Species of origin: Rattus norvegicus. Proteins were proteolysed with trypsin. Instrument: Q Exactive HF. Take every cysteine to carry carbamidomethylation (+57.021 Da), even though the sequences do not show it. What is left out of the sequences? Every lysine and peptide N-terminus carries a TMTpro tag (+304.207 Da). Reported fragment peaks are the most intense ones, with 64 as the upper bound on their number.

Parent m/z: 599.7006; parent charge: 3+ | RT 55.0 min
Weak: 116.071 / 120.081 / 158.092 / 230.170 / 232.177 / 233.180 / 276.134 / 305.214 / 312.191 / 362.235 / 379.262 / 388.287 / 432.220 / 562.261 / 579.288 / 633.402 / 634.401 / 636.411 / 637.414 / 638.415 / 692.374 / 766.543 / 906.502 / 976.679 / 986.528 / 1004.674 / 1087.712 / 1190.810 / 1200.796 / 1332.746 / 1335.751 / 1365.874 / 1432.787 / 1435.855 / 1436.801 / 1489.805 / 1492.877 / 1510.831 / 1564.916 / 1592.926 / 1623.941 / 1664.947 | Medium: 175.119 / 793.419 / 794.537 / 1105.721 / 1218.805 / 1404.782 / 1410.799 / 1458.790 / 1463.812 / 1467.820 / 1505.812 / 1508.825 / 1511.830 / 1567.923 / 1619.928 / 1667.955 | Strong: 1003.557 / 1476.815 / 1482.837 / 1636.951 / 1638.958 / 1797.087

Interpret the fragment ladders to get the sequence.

Charge 3+ and m/z 599.7006 put the neutral mass of the precursor at 1796.080 Da.

Reading the y ions from the C-terminus, with water plus a proton (19.018) as the start:
y1 175.119: +156.101 = R
y3 432.220: +257.101 = maybe A + W, or C(+57.02) + P, or E + Q; order not shown
y4 579.288: +147.068 = F
y5 692.374: +113.086 = L/I
y6 793.419: +101.045 = T
y7 906.502: +113.083 = L/I
y8 1003.557: +97.055 = P
y9 1435.855: +432.298 = K(+304.21)
Last y ion to MH+: 361.23 = G with the terminal +304.21

b ions in order from the N-terminus, measured from a proton (1.007):
b1 362.235: +361.228 = G with the terminal +304.21
b2 794.537: +432.302 = K(+304.21)
b4 1004.674: +210.137 = maybe L/I + P; order not shown
b5 1105.721: +101.047 = T
b6 1218.805: +113.084 = L/I
b7 1365.874: +147.069 = F
What is left from the last b ion to MH+ less water: 413.20 = a gap, not read here

Putting the steps together: GKPLTLF[gap 257.101]R. This is not a full sequence. Each L may be isoleucine.

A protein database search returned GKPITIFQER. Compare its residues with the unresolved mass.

QE accounts for the 257.101 gap (calc. 257.101).
Its calculated mass is 1796.081 Da, and the precursor gives 1796.080.

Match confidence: very high, 99%
Peaks accounted for: 120.08 is imm(F), 158.09 is y1-NH3, 175.12 is y1, 305.21 is tag ion, 362.24 is b1, 432.22 is y3, 562.26 is y4-NH3, 579.29 is y4, 692.37 is y5, 766.54 is a2, 793.42 is y6, 794.54 is b2, 906.50 is y7, 976.68 is a4, 986.53 is y8-NH3, 1003.56 is y8, 1004.67 is b4, 1087.71 is b5-H2O, 1105.72 is b5, 1190.81 is a6, 1200.80 is b6-H2O, 1218.81 is b6, 1365.87 is b7, 1435.86 is y9, 1797.09 is p